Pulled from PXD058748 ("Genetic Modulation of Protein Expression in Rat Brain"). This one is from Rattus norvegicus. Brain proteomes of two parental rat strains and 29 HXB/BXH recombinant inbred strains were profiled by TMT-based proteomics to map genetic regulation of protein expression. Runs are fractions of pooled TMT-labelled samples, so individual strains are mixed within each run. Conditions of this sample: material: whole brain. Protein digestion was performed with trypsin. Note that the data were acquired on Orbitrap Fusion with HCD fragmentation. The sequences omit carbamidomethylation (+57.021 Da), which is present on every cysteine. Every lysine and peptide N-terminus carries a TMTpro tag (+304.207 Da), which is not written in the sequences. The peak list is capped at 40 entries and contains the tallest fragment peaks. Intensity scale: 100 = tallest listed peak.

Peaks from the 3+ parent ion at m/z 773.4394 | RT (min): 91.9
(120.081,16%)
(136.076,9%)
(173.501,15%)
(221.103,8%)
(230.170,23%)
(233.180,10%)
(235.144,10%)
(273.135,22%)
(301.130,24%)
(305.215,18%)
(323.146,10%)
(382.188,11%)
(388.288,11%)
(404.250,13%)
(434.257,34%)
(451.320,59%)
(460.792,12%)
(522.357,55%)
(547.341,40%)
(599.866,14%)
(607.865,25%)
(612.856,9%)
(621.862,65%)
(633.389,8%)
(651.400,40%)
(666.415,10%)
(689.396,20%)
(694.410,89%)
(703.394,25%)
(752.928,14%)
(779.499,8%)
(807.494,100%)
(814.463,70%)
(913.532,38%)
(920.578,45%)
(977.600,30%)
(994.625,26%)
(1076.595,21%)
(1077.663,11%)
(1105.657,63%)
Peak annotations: [(120.081, "immonium F"), (136.076, "immonium Y"), (273.135, "internal HY-CO"), (301.130, "internal HY"), (305.215, "intact tag"), (323.146, "internal GQH"), (434.257, "b1"), (451.320, "y1"), (522.357, "y2"), (547.341, "b2"), (612.856, "b8-H2O++"), (621.862, "b8++"), (633.389, "y3-H2O"), (651.400, "y3"), (666.415, "a3"), (694.410, "b3"), (703.394, "b9++"), (752.928, "b10++"), (779.499, "a4"), (807.494, "b4"), (814.463, "y4"), (913.532, "y5"), (920.578, "b5"), (977.600, "b6"), (1076.595, "y6"), (1077.663, "a7"), (1105.657, "b7")]
Top hit: ELFLLGQHYVYEAK
Posterior probability: 99%
Elemental formula: C98[13C]14H170N20[15N]4O28; Theoretical neutral mass: 2317.2967 Da; Mass error: -0.2 ppm; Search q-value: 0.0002; Taxon: Rattus norvegicus; Precursor neutral mass: 2317.296 Da; Residues the ladder does not order: none